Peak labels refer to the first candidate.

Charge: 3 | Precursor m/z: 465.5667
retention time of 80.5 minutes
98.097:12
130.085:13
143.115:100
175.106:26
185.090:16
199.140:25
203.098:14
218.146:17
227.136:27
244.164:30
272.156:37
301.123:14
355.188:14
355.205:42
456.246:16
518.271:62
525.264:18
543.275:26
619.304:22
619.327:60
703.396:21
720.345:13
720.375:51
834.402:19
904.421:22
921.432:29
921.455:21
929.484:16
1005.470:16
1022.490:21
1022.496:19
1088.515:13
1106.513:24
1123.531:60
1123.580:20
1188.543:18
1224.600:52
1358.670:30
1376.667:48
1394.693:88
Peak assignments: 143.115 a1 | 518.271 y4 | 619.327 y5 | 1123.531 y10 | 1224.600 y11 | 720.375 y6 | 355.205 y3 | 272.156 b2 | 244.164 a2 | 921.432 y8 | 543.275 b5-18 | 1106.513 y10-17 | 904.421 y8-17 | 1022.490 y9 | 834.402 y7 | 218.146 y2 | 1005.470 y9-17 | 456.246 b4-18 | 130.085 y1-17
Interpretation: (cam)-ITTTSNTTYHAK (confidence 0.80)

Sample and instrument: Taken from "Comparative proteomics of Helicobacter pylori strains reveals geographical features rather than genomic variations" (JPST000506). Sample conditions: organism: Helicobacter pylori. The peptides result from digestion with trypsin.